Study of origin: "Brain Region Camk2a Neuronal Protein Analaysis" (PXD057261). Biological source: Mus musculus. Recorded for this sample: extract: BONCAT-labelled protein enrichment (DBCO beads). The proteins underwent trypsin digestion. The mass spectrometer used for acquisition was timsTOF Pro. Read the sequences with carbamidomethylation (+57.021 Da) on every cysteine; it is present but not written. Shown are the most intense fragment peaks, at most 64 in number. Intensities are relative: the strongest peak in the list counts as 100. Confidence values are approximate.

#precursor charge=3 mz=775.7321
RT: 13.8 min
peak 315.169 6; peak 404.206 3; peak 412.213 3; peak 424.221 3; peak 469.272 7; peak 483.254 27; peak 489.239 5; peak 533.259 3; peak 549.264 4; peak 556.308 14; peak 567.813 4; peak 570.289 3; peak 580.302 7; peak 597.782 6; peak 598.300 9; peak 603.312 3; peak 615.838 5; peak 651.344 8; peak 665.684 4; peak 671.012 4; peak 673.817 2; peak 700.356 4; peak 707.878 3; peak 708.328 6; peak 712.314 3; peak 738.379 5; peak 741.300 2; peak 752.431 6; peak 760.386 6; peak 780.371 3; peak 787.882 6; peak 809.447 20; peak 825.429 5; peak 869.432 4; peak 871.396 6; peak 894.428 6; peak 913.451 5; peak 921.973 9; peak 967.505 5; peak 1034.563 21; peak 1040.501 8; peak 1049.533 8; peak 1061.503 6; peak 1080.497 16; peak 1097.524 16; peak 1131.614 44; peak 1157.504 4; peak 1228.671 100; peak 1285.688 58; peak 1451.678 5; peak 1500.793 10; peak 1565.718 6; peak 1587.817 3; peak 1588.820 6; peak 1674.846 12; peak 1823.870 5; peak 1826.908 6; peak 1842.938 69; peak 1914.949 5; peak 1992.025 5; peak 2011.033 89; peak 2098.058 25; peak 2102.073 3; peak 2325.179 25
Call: NLSPAPASSSQGPPPQGPVSPGPAK, probability 99%
Monoisotopic mass: 2324.1761 Da; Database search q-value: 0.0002; Protein: Endoplasmic reticulum junction formation protein lunapark (Lnpk, Q7TQ95); Protein's organism: Mus musculus; Observed mass: 2324.174 Da
Identified fragments:
315.169: b3+
412.213: b4+
424.221: int PAPAS
469.272: y5+
483.254: b5+
556.308: y6+
580.302: b6+
651.344: b7+
671.012: y22+++
738.379: b8+
752.431: y8+
809.447: y9+
894.428: b10-H2O+
913.451: y20-NH3++
921.973: y20++
1034.563: y11+
1040.501: b11+
1049.533: y23++
1080.497: b12-NH3+
1097.524: b12+
1131.614: y12+
1228.671: y13+
1285.688: y14+
1500.793: y16+
1587.817: y17+
1674.846: y18+
1842.938: y20+
2011.033: y22+
2098.058: y23+
2325.179: p+